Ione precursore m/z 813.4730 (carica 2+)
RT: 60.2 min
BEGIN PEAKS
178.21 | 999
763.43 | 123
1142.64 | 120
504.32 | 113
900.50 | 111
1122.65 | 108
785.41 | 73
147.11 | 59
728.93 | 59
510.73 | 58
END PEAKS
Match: GLVTLK(gg)HSATPFLK (confidence 0.90)
Calculated monoisotopic mass: 1624.9301 Da
Precursor mass error: +0.8 ppm
Share of listed intensity explained: 35%
Backbone bonds with an ion: 5 of 13
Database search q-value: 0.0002
Protein match: Asparagine synthetase [glutamine-hydrolyzing] (ASNS, P08243)
Protein positions: 163-176
Species: Homo sapiens
Fragment annotation: y1 = 147.11, y4 = 504.32, y7 = 763.43, y8 = 900.50, b10 = 1122.65, y9 = 1142.64

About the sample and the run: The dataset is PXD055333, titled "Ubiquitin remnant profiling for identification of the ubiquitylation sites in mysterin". Organism of origin: Homo sapiens. The sample: strain: HEK293T; material: cells; genotype: mysterin RING finger and RZ finger mutant (H4014N/H4509A) overexpression; extract: K-ε-GG ubiquitin remnant peptide enrichment. Protease used: trypsin. Measured on Orbitrap Fusion Lumos (HCD).